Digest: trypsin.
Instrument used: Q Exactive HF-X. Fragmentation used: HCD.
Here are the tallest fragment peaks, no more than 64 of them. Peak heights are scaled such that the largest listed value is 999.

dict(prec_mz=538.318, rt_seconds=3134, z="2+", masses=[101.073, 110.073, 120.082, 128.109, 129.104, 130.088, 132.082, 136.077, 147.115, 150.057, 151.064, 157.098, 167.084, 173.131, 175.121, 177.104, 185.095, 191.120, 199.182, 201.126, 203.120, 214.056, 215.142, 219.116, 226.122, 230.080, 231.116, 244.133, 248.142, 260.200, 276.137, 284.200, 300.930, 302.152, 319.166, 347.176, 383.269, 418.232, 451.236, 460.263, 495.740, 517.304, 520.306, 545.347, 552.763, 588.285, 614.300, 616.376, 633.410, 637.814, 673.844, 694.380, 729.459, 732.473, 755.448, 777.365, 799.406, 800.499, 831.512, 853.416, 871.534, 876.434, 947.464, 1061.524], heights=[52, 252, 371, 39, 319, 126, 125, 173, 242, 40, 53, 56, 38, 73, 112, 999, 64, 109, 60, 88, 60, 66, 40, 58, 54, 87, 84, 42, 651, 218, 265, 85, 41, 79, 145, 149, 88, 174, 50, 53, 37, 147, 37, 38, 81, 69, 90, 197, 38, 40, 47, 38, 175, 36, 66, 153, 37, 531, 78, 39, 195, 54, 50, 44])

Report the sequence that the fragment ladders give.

For the precursor at m/z 538.318 in charge state 2+, the neutral mass is 1074.621 Da.

From a start of water plus a proton (19.018), the y ions read from the C-terminal end:
y1 147.115: +128.097 = K
y3 319.166: +172.051 = a gap that fits D + G (order open)
y4 418.232: +99.066 = V
y5 517.304: +99.072 = V
y6 616.376: +99.072 = V
y7 729.459: +113.083 = L/I
y8 800.499: +71.040 = A
y9 871.534: +71.035 = A
From the end of the y ladder to the whole peptide (MH+): 204.09 = a gap that fits F + G (order open)

The b series is read from the N-terminus and starts from a proton (1.007):
b2 276.137: +275.130 = a gap that fits F + Q, or K + M(+15.99) (order open)
b3 347.176: +71.039 = A
b4 460.263: +113.087 = L/I

These steps get as far as (204.09 Da)AALVVV(172.051 Da)K, leaving the gaps open. L = Leu or Ile.

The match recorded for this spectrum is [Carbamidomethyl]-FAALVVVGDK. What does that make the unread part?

[Carbamidomethyl]-F weighs 204.090, for the gap of 204.09.
GD weighs 172.048, for the gap of 172.051.
Calculated mass 1074.607 Da; observed 1074.621 Da.

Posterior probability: 0.85
Annotated peaks: 147.115 is y1 | 319.166 is y3 | 418.232 is y4 | 517.304 is y5 | 616.376 is y6 | 729.459 is y7 | 800.499 is y8 | 871.534 is y9 | 276.137 is b2 | 347.176 is b3 | 460.263 is b4 | 129.104 is y1-H2O | 130.088 is y1-NH3 | 244.133 is y2-H2O | 177.104 is a1 | 248.142 is a2 | 157.098 is internal VG | 284.200 is internal ALV | 383.269 is internal ALVV | 120.082 is Imm-F